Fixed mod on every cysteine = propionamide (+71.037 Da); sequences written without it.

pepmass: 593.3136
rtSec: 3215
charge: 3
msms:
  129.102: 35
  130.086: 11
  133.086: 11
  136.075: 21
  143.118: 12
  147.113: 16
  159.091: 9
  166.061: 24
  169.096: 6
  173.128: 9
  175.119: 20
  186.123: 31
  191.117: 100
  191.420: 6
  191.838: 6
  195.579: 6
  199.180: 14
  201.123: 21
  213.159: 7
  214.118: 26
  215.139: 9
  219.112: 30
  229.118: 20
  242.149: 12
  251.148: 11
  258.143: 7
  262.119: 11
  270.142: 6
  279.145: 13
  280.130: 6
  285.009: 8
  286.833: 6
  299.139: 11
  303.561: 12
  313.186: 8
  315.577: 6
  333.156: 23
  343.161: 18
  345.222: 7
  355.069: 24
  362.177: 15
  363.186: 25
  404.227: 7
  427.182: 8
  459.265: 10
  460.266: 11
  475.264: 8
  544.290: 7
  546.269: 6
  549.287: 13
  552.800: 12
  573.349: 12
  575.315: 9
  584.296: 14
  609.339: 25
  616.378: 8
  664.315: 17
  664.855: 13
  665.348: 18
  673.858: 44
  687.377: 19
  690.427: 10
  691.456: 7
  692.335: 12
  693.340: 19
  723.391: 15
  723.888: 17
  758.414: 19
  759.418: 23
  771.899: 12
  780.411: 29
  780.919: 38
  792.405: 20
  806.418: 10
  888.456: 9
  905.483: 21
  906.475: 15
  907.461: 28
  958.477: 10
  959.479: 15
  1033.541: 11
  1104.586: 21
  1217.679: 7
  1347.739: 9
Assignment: AFNVELAQIKDSVSEK
Confidence: 99%
Alternatives: none found
Modified residues: none | Monoisotopic mass: 1776.9258 Da | Intensity explained: 47% | Backbone bonds with an ion: 12 of 15 | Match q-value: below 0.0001 | Protein: NADH dehydrogenase (ubiquinone) complex I, assembly factor 6 (NDUFAF6, A7YVD7) | Observed mass: 1776.919 Da
Annotated peaks: 129.102 is y1-H2O, 130.086 is y1-NH3, 147.113 is y1, 191.117 is a2, 219.112 is b2, 258.143 is y2-H2O, 313.186 is internal LAQ, 333.156 is b3, 343.161 is internal NVE, 363.186 is y3, 544.290 is y10-NH3^2, 549.287 is y5, 552.800 is y10^2, 609.339 is y11^2, 664.315 is y6, 664.855 is y12-H2O^2, 665.348 is y12-NH3^2, 673.858 is y12^2, 723.391 is y13^2, 723.888 is y13^2 iso1, 771.899 is y14-NH3^2, 780.411 is y14^2, 780.919 is y14^2 iso1, 792.405 is y7, 888.456 is y8-NH3, 905.483 is y8, 1033.541 is y9, 1104.586 is y10, 1217.679 is y11

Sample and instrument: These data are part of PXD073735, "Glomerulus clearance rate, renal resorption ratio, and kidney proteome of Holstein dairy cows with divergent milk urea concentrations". Sample origin: Bos taurus. The peptides come from proteins digested with trypsin. The instrument used was Q Exactive HF.